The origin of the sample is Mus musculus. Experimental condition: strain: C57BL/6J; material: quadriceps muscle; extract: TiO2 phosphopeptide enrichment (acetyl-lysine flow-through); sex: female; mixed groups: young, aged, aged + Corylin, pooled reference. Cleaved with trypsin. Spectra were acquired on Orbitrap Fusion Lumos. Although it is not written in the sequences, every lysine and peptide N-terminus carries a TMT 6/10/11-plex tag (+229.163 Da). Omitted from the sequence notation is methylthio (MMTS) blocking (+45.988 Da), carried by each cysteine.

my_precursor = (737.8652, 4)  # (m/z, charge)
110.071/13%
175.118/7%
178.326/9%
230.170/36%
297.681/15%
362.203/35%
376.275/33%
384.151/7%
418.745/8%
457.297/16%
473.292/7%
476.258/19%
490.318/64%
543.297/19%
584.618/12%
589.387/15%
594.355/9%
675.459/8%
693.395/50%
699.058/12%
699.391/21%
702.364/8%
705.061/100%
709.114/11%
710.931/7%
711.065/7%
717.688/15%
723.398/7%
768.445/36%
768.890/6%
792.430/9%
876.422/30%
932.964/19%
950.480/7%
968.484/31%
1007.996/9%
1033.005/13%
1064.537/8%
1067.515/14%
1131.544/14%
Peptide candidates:
1. VQHELDEAEERADIAES[Phospho]QVNK: near certain, 99%
Elemental formula: C115[13C]8H201N32[15N]2O47P; Error: -0.4 ppm; Explained intensity: 55%; Neutral mass: 2947.432 Da
Assigned peaks: 376.275 = y1 | 490.318 = y2 | 589.387 = y3 | 457.297 = b2 | 594.355 = b3 | 297.681 = b3^2 | 723.398 = b4 | 362.203 = b4^2 | 418.745 = b5^2 | 476.258 = b6^2 | 876.422 = b13^2 | 584.618 = b13^3 | 932.964 = b14^2 | 968.484 = b15^2 | 1033.005 = b16^2 | 473.292 = y2-17 | 950.480 = y15-98^2 | 1007.996 = y16-98^2 | 1064.537 = y17-98^2 | 1131.544 = b18-98^2 | 110.071 = H immonium | 230.170 = whole tag